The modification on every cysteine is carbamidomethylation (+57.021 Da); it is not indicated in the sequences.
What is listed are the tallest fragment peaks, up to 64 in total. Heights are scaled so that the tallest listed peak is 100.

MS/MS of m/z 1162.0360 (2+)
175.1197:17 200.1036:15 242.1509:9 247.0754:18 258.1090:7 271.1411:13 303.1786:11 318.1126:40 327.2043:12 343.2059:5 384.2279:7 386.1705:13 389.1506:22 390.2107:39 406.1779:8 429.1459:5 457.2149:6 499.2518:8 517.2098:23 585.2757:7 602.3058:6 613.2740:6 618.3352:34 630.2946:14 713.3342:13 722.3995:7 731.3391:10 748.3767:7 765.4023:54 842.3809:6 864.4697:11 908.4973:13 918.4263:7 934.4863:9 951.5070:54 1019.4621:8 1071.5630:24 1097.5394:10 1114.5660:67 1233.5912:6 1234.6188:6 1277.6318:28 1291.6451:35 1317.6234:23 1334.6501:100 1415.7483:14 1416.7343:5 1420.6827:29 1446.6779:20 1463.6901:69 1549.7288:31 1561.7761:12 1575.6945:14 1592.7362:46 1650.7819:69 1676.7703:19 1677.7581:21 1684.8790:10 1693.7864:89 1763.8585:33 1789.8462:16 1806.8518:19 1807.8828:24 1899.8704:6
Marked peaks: 175.1197 -> y(1) | 200.1036 -> int(AQ) | 242.1509 -> int(QL) | 247.0754 -> b(2) | 258.1090 -> int(DAA) | 271.1411 -> int(AAQ) | 303.1786 -> y(3) | 318.1126 -> b(3) | 384.2279 -> int(AAQL) | 386.1705 -> int(DAAQ) | 389.1506 -> b(4) | 390.2107 -> y(4) | 517.2098 -> b(5) | 618.3352 -> y(6) | 630.2946 -> b(6) | 713.3342 -> b(7)-H2O | 731.3391 -> b(7) | 748.3767 -> y(7)-NH3 | 765.4023 -> y(7) | 842.3809 -> b(8)-H2O | 864.4697 -> y(8) | 934.4863 -> y(9)-NH3 | 951.5070 -> y(9) | 1097.5394 -> y(10)-NH3 | 1114.5660 -> y(10) | 1277.6318 -> y(11) | 1317.6234 -> y(12)-NH3 | 1334.6501 -> y(12) | 1446.6779 -> y(13)-NH3 | 1463.6901 -> y(13) | 1592.7362 -> y(14) | 1676.7703 -> y(15)-NH3 | 1693.7864 -> y(15) | 1789.8462 -> y(16)-NH3
Rank 1: MDAAQLTEEGYYSVFGK[Carbamyl]SGAR, 0.90
PTMs: carbamylation on K17
Molecular formula: C100H151N27O35S
Intensity explained: 67%
Backbone bonds with an ion: 17 of 20
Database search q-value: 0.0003
Measured neutral mass: 2322.057 Da

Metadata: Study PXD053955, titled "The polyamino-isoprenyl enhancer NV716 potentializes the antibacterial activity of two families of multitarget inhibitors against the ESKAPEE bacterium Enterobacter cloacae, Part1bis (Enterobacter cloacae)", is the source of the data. Taxon: Enterobacter cloacae. Sample details: strain: ATCC 23355; material: cell lysate; extract: streptavidin enrichment of click-labelled proteins. Peptides were generated by digestion with trypsin. The mass spectrometer used for acquisition was Q Exactive Plus. Charge deconvolution was applied to those fragments whose charge was readable.